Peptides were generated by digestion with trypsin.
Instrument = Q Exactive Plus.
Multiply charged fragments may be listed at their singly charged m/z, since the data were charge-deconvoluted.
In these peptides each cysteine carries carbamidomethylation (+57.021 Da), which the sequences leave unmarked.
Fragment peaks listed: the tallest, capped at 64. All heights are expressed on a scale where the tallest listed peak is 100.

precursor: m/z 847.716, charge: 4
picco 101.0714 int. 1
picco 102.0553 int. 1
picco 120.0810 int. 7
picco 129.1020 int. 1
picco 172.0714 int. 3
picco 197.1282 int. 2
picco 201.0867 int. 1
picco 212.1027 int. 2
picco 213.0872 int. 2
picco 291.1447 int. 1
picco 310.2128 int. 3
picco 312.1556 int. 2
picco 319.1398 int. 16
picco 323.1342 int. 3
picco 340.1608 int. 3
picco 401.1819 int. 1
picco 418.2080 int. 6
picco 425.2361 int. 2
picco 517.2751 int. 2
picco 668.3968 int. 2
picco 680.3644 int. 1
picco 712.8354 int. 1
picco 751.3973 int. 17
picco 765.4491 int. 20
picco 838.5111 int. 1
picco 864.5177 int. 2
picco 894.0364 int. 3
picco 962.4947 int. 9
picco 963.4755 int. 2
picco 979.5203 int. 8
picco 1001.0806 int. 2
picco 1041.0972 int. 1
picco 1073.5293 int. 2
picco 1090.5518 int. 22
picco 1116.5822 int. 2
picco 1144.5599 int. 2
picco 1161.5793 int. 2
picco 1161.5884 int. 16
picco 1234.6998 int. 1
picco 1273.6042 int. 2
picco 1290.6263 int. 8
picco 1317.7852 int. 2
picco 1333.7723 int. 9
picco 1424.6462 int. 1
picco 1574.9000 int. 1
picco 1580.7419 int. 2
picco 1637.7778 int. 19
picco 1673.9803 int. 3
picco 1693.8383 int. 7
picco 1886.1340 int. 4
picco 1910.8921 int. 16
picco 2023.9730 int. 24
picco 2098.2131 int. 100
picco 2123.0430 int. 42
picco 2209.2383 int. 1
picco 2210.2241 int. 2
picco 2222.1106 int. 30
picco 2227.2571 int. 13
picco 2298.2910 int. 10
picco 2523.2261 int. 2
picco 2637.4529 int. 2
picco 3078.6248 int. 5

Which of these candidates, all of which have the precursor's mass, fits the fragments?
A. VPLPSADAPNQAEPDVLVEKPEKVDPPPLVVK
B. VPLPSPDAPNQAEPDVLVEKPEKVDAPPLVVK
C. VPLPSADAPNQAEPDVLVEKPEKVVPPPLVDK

C, that is, VPLPSADAPNQAEPDVLVEKPEKVVPPPLVDK. How many b and y ions match? 20 for A, 5 for B and 22 for C.

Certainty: 99%
Interpreted peaks: {"101.0714": "Imm-Q", "102.0553": "Imm-E", "129.1020": "y1-H2O+", "197.1282": "b2+", "201.0867": "int. AE", "212.1027": "int. PN", "213.0872": "int. PD", "310.2128": "b3+", "312.1556": "int. PDV", "340.1608": "int. PNQ", "425.2361": "int. PDVL", "668.3968": "y6+", "680.3644": "b7+", "751.3973": "b8+", "765.4491": "y7+", "864.5177": "y8+", "894.0364": "y16++", "962.4947": "b10+", "1001.0806": "y18++", "1041.0972": "y19-NH3++", "1073.5293": "b11-NH3+", "1090.5518": "b11+", "1144.5599": "b12-NH3+", "1161.5884": "b12+", "1273.6042": "b13-NH3+", "1290.6263": "b13+", "1317.7852": "y12+", "1574.9000": "y14+", "1673.9803": "y15+", "1886.1340": "y17+", "2098.2131": "y19+", "2209.2383": "y20-H2O+", "2210.2241": "y20-NH3+", "2227.2571": "y20+", "2298.2910": "y21+", "2637.4529": "y24+", "3078.6248": "y29+"}